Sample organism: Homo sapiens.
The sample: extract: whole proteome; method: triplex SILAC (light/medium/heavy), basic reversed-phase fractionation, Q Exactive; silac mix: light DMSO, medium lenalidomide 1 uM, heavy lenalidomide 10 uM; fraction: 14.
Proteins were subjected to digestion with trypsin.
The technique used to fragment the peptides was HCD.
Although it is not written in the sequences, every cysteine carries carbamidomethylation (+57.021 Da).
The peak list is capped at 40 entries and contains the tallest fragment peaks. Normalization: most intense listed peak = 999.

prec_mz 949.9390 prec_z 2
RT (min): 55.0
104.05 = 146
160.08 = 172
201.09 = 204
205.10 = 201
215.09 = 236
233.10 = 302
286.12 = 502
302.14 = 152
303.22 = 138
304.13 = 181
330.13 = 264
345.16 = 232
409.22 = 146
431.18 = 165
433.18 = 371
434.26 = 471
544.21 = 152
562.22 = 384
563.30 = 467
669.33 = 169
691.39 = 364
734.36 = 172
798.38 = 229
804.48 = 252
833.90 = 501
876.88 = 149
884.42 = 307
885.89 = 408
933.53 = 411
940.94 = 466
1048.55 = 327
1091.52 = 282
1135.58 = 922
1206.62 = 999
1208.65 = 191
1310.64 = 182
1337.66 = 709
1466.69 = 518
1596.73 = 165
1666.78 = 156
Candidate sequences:
#1 MTAEEMASDELKEMRK (confidence 99%)
Mods: none | Elemental formula: C76H131N21O29S3 | Calculated mass: 1897.8584 Da | Precursor mass error: +2.7 ppm | Bonds covered: 15 of 15 | Precursor neutral mass: 1897.863 Da
Fragment assignments: 303.22 = y2; 434.26 = y3; 563.30 = y4; 691.39 = y5; 804.48 = y6; 933.53 = y7; 1048.55 = y8; 1135.58 = y9; 1206.62 = y10; 1337.66 = y11; 669.33 = y11^2; 1466.69 = y12; 798.38 = y13^2; 1666.78 = y14; 833.90 = y14^2; 884.42 = y15^2; 233.10 = b2; 304.13 = b3; 433.18 = b4; 562.22 = b5; 876.88 = b15^2; 215.09 = b2-H2O; 286.12 = b3-H2O; 544.21 = b5-H2O; 205.10 = a2; 940.94 = parent-H2O^2; 201.09 = internal-AE; 302.14 = internal-TAE; 330.13 = internal-AEE; 431.18 = internal-TAEE; 104.05 = imm M